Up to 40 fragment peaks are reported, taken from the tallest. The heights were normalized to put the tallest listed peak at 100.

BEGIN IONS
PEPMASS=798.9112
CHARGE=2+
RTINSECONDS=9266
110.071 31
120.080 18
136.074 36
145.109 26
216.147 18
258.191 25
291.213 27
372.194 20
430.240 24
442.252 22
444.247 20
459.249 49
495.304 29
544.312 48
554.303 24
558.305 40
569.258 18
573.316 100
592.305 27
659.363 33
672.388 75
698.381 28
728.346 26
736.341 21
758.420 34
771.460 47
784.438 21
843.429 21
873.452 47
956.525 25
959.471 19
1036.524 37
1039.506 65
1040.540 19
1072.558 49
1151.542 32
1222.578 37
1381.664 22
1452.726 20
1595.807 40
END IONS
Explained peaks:
m/z 1039.506: y(9)
m/z 1381.664: y(12) +WGV
m/z 216.147: b(1) +[iTRAQ4plex]-A
m/z 459.249: b(3) +WG
m/z 558.305: b(4) +V
m/z 120.080: F immonium
m/z 145.109: cleaved tag
Proposed peptides:
- [iTRAQ4plex]-AWGVPVAIFSC[Methylthio]TR 90%
Share of listed intensity explained: 18% | Backbone bonds with an ion: 3 of 12 | Protein match: Isoleucine--tRNA ligase (ileS, A0A2W1K678) | Position in protein: 467-479 | Species: Acidithiobacillus ferrooxidans | Observed mass: 1595.808 Da | Order taken from the database: W2-G3, P5-R13

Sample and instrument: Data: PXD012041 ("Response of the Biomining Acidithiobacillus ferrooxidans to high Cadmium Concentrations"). The sample was taken from Acidithiobacillus ferrooxidans ATCC 53993. Enzyme used for proteolysis: trypsin. Note that the instrument was TripleTOF 5600.